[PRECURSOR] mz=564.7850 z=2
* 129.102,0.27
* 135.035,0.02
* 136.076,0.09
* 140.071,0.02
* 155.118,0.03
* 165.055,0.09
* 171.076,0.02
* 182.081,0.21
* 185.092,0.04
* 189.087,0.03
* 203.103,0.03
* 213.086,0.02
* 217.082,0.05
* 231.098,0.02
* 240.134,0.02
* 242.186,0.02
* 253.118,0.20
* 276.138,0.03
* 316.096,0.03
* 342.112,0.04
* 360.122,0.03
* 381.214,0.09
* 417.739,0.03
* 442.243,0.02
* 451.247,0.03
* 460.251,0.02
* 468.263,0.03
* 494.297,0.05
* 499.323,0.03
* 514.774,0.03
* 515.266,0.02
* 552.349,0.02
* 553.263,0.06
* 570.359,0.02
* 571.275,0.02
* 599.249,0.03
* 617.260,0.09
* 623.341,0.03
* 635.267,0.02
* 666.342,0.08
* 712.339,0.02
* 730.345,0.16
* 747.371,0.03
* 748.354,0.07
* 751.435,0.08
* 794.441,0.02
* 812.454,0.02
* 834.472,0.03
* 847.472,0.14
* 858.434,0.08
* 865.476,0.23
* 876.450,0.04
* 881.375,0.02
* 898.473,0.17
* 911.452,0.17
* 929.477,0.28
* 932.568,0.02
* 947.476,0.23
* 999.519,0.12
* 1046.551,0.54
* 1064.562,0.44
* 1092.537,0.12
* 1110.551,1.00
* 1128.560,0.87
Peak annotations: imm Y = 136.08 | y1 = 182.08 | a2 = 203.10 | b2-H2O = 213.09 | b2 = 231.10 | y2 = 253.12 | b3-H2O = 360.12 | y3 = 381.21 | y4 = 494.30 | int KELK = 499.32 | b5-CH4SO = 571.28 | b5-H2O = 617.26 | y5 = 623.34 | b5 = 635.27 | b6-H2O = 730.35 | b6 = 748.35 | y6 = 751.44 | b7-CH4SO = 812.45 | y7-CH4SO = 834.47 | b7-H2O = 858.43 | b7 = 876.45 | y7 = 898.47 | b8-H2O = 929.48 | y8 = 999.52 | prec = 1128.56
Peptide call: ETM(ox)KELKAY (99%)
Modifications: oxidation on M3
Precursor error: +1.9 ppm
Taxon: Homo sapiens
Order taken from the database: none

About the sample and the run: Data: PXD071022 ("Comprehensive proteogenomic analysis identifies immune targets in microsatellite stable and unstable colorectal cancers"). Organism of origin: Homo sapiens. HLA class I immunopeptidomics of primary colorectal tumours was combined with matched RNA-seq. The aim was to find tumour-associated and aberrantly expressed tumour-specific antigens, and to test whether microsatellite-stable tumours are antigen poor compared with microsatellite-unstable ones. Each tumour gave one immunoprecipitation, injected twice. Conditions of this sample: material: primary tumor tissue (large intestine); clinical group: colorectal adenocarcinoma; extract: HLA class I peptides (W6/32 immunoprecipitation). Enzyme field: none; sample not digested. Instrument: Orbitrap Ascend.